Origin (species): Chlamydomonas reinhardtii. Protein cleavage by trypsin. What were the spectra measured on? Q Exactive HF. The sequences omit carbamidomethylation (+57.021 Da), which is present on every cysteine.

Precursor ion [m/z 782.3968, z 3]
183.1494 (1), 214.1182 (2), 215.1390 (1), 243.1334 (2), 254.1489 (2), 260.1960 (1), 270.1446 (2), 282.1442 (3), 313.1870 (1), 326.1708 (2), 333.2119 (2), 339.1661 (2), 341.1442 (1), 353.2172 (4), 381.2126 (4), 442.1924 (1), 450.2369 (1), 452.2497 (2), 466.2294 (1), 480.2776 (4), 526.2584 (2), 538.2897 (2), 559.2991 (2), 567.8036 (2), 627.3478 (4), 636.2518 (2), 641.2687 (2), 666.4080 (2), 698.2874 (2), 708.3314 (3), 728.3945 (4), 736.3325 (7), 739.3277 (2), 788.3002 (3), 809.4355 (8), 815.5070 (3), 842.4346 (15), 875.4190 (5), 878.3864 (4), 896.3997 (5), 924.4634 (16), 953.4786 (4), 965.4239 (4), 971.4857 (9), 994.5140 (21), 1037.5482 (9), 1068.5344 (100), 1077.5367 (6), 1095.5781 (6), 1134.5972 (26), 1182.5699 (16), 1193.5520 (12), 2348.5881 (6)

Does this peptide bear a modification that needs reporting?
None.

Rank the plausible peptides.
1. IEDGPEGPTITTPLDGTIYDLK [0.99]

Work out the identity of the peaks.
{"1134.5972": "y10", "994.5140": "y19++", "924.4634": "y8", "1193.5520": "b12-H2O", "1037.5482": "y9", "809.4355": "y7", "896.3997": "b9", "878.3864": "b9-H2O", "698.2874": "b7", "641.2687": "b6", "538.2897": "y4", "326.1708": "int(PLD)", "567.8036": "y10++", "559.2991": "y10-NH3++", "243.1334": "b2", "215.1390": "a2", "260.1960": "y2", "341.1442": "int(GPEG)"}

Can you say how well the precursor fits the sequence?
m/z calculated: 782.3968. Resulting error: 0.0 ppm.

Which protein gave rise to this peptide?
Rieske-like [2Fe-2S] domain-containing protein (CHLRE_09g395650v5, A8IZY2), residues 144 to 165.

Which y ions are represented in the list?
y2, y4, y7, y8, y9, y10 and y19.